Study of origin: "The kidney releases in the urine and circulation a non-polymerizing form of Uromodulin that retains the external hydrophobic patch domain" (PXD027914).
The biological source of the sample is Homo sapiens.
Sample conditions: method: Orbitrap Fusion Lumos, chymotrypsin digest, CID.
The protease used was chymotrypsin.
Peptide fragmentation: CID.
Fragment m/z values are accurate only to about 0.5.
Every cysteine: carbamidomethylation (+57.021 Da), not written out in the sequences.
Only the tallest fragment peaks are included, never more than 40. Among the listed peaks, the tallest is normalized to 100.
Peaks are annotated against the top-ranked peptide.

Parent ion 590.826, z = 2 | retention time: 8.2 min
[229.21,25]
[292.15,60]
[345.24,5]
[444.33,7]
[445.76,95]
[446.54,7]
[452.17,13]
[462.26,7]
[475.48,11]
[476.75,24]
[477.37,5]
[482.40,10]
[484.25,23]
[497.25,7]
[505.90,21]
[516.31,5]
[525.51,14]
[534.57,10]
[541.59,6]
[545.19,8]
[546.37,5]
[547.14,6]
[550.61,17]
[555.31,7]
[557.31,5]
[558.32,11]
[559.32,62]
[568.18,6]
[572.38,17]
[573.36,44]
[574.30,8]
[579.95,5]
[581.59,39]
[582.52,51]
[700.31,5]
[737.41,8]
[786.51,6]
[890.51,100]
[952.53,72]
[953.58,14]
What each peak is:
y2 229.21
y4 444.33
b5 452.17
y8 2+ 462.26
b9 2+ 476.75
y9 2+ 505.90
b10 2+ 525.51
y5 573.36
y5 isotope 574.30
parent-H2O 2+ 581.59
b7 737.41
y7 786.51
b9 952.53
b9 isotope 953.58
Proposed peptides: {"AVSHGRESKPL": "99%"}
Mods: none; Monoisotopic mass: 1179.6360 Da; Source protein: Fibronectin (FN1, P02751); Species: Homo sapiens